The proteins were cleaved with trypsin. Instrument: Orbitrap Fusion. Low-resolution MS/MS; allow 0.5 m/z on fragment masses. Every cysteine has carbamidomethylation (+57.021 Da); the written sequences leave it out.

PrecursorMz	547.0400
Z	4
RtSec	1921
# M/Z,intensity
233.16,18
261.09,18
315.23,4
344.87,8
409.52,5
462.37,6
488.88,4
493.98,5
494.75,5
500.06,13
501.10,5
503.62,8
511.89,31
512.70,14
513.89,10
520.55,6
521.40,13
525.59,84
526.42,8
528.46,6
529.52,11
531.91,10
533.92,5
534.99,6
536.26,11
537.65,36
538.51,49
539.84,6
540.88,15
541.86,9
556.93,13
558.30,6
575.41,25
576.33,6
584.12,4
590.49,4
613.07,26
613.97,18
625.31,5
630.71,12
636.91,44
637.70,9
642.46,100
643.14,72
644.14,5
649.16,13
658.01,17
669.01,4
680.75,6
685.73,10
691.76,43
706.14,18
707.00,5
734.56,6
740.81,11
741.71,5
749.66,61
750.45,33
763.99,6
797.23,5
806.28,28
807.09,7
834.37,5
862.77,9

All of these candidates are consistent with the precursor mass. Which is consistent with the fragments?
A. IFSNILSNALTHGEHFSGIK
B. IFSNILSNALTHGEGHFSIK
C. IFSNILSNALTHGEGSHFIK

Option B. The b and y ions that match come to 17 for A, 19 for B and 17 for C.

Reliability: 0.99
What each peak is: y10++ (556.93) | y12++ +AL (649.16) | y13++ +N (706.14) | y14+++ +S (500.06) | y15++ +L (806.28) | y16++ +I (862.77) | y18+++ +SN (642.46) | y19+++ +F (691.76) | b2 +IF (261.09) | b4 +SN (462.37) | b5 +I (575.41) | b5-NH3 (558.30) | a2 (233.16) | y6++ or b6++ (344.87) | b10++ or y15+++ (537.65) | y14++ or b14++ (749.66) | b5 isotope (576.33)